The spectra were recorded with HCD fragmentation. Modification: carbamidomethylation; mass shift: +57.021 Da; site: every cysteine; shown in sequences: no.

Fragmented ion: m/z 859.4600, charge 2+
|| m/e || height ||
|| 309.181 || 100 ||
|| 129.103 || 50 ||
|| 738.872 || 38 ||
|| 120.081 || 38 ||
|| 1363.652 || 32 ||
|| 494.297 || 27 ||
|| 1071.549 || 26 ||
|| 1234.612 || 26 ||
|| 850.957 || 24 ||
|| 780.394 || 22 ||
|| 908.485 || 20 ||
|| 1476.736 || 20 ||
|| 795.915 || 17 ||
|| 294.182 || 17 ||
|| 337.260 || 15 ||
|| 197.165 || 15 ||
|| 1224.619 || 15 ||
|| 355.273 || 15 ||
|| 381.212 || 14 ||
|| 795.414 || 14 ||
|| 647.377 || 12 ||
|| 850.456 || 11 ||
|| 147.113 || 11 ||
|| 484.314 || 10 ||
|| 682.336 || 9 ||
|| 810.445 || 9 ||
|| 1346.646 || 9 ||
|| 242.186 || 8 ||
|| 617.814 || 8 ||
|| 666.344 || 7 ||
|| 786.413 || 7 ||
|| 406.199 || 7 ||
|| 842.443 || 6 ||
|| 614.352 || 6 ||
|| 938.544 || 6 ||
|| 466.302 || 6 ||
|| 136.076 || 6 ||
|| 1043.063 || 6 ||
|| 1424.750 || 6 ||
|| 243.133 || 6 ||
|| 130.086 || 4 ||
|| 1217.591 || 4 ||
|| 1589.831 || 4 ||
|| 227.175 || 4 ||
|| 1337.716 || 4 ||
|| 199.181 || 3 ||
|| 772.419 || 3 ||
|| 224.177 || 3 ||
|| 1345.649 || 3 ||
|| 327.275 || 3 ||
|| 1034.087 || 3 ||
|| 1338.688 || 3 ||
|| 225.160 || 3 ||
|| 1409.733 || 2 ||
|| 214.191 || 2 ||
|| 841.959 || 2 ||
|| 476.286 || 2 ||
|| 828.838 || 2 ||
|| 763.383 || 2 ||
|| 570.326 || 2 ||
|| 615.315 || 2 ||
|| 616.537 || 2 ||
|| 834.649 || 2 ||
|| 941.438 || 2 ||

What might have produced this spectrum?
KLIEYYKNGDLSFK (0.90)

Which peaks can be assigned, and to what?
120.081 imm(F); 129.103 y1-H2O; 130.086 y1-NH3; 136.076 imm(Y); 147.113 y1; 199.181 internal LI-CO; 214.191 a2; 224.177 b2-H2O; 225.160 b2-NH3; 227.175 internal LI; 242.186 b2; 243.133 internal IE; 294.182 y2; 327.275 a3; 337.260 b3-H2O; 355.273 b3; 381.212 y3; 406.199 internal IEY; 466.302 b4-H2O; 476.286 y4-H2O; 484.314 b4; 494.297 y4; 617.814 y10^2; 647.377 b5; 666.344 y6; 682.336 y11^2; 738.872 y12^2; 780.394 y7; 786.413 b13^2; 795.414 y13^2; 795.915 y13^2 M+1; 810.445 b6; 850.456 prec-H2O^2; 850.957 prec-NH3^2; 908.485 y8; 938.544 b7; 1071.549 y9; 1217.591 y10-NH3; 1224.619 b10; 1234.612 y10; 1337.716 b11; 1345.649 y11-H2O; 1346.646 y11-NH3; 1363.652 y11; 1424.750 b12; 1476.736 y12; 1589.831 y13

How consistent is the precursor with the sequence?
m/z (calc) = 859.4616; error = -1.9 ppm.